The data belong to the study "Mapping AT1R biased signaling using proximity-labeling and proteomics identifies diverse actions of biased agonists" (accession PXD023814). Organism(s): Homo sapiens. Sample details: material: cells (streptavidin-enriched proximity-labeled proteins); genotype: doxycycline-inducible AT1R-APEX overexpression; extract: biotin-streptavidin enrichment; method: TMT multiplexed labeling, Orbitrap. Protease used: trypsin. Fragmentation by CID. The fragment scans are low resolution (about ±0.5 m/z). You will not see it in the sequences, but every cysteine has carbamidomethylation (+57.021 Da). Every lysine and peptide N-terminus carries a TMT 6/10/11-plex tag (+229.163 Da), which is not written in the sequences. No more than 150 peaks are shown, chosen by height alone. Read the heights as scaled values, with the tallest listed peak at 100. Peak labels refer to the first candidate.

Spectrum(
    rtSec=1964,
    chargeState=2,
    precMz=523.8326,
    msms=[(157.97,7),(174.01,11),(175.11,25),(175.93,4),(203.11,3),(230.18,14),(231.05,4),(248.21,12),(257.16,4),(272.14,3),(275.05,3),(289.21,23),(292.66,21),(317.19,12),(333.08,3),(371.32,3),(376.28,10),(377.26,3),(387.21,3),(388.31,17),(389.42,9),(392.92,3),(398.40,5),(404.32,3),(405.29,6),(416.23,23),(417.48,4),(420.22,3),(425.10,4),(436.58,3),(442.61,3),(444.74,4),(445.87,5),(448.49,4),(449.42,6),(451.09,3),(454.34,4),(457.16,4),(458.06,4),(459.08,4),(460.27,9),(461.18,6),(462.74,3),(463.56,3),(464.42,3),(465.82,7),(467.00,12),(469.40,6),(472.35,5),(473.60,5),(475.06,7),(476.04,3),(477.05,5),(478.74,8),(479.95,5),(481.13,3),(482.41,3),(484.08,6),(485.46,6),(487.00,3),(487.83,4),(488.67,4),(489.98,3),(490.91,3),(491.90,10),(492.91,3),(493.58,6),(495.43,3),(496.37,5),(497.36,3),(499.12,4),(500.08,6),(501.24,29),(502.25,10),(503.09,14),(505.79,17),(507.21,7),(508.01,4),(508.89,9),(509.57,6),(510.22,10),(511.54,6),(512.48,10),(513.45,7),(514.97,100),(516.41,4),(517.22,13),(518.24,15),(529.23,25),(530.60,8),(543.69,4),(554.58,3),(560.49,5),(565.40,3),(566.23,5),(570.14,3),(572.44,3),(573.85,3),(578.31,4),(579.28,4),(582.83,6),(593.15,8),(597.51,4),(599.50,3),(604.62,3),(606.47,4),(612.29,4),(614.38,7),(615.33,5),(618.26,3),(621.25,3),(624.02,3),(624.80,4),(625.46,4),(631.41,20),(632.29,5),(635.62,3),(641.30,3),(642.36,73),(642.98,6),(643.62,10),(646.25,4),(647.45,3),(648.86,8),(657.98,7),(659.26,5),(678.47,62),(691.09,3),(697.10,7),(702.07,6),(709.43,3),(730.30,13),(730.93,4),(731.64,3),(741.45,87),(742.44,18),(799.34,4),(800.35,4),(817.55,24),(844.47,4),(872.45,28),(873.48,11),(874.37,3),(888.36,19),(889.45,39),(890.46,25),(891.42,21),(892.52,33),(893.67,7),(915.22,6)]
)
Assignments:
- y1+, 175.11
- y4+, 518.24
- y5+, 631.41
- y6+, 730.30
- b1+, 317.19
- b2+, 416.23
- b3+, 529.23
- b4+, 642.36
- b5+, 741.45
- b6+, 872.45
- a1+, 289.21
- a2+, 388.31
- a3+ or y4-NH3+, 501.24
- p-H2O++, 514.97
- y5+ 13C, 632.29
- b5+ 13C, 742.44
- b6+ 13C, 873.48
Peptide: SVLIVMR (secure)
Chemical formula: C44[13C]4H88N11[15N]O11S; Monoisotopic mass: 1045.6521 Da; Share of listed intensity explained: 37%; Protein match: SLIT-ROBO Rho GTPase-activating protein 1 (SRGAP1, Q7Z6B7); Position in protein: 626-632; Observed mass: 1045.651 Da; Order not fixed by the main ion series: none